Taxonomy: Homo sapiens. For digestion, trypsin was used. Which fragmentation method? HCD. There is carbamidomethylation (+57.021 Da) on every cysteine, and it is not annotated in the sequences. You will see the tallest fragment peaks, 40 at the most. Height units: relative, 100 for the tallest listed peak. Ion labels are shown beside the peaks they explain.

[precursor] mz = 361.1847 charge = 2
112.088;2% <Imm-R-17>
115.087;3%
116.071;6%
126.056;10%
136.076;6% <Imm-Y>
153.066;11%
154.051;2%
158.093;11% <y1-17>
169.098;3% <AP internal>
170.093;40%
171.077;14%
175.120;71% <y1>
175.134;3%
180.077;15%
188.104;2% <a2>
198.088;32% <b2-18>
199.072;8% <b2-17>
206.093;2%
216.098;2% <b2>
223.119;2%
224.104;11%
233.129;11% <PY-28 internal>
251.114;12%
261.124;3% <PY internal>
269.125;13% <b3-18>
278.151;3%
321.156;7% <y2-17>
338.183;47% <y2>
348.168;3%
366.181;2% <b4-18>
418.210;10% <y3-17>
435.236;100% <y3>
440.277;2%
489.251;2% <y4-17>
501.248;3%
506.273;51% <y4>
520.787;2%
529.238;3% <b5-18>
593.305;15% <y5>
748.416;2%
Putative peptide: QSAPYR
Posterior probability: 0.99
Modified residues: none | Calculated monoisotopic mass: 720.3555 Da | Share of listed intensity explained: 73% | Bond coverage: 5 of 5 | Stretches of unproven order: none